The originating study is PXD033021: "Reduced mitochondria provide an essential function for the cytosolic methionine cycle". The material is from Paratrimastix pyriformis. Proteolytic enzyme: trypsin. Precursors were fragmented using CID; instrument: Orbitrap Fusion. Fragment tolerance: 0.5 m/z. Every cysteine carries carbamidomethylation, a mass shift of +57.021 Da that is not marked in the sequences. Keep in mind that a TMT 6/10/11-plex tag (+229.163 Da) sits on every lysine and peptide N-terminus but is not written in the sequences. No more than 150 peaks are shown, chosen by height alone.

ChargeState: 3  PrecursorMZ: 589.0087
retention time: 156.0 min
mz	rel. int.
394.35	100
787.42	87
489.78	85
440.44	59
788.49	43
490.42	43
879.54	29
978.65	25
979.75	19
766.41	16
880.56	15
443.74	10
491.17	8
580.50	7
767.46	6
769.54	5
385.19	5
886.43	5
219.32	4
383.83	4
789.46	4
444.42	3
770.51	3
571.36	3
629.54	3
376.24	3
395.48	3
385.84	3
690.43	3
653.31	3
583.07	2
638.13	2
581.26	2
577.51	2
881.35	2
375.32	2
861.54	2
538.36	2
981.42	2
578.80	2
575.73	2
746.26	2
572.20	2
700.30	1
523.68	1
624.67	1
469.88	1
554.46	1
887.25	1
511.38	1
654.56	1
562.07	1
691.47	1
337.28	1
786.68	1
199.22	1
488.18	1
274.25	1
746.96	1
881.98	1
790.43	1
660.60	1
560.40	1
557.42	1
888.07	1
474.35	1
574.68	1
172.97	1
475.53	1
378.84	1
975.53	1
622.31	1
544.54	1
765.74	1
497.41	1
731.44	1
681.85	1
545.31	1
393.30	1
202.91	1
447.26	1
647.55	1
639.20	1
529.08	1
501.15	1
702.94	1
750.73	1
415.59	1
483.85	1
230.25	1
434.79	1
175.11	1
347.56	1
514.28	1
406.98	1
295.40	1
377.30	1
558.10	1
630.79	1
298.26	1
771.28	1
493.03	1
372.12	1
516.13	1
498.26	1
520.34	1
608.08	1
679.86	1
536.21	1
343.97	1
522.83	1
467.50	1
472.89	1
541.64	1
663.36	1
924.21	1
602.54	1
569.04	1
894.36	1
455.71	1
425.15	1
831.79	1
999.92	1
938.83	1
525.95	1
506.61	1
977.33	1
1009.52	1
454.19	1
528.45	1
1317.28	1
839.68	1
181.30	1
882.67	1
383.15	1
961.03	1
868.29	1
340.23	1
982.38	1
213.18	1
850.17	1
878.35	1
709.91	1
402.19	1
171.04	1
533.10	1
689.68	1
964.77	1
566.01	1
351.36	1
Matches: {"FFEILVPTVDTVR": "almost certain, 99%"}
Elemental formula: C81[13C]4H134N17[15N]O22
Monoisotopic mass: 1764.0025 Da
Precursor mass error: +1.0 ppm
Bonds covered: 6 of 12
Protein match: Dynein heavy chain 6 (PAPYR_5075, A0ABQ8UIG7)
Residues: 2250-2262
Taxon: Paratrimastix pyriformis
Observed mass: 1764.004 Da
Stretches of unproven order: F1-E3, T8-D10, T11-R13
Marked peaks:
| m/z | ion |
|---|---|
| 375.32 | y3 |
| 385.19 | y7-H2O++ |
| 394.35 | y7++ |
| 440.44 | b5++ |
| 443.74 | y8++ |
| 489.78 | b6++ |
| 491.17 | y9-H2O++ |
| 571.36 | y5-H2O |
| 572.20 | y5-H2O isotope |
| 583.07 | prec-H2O+++ |
| 629.54 | b9-H2O++ |
| 653.31 | b3 |
| 690.43 | y6 |
| 691.47 | y6 isotope |
| 766.41 | b4 |
| 767.46 | b4 isotope |
| 787.42 | y7 |
| 788.49 | y7 isotope |
| 879.54 | b5 |
| 880.56 | b5 isotope |
| 886.43 | y8 |
| 887.25 | y8 isotope |
| 978.65 | b6 |
| 979.75 | b6 isotope |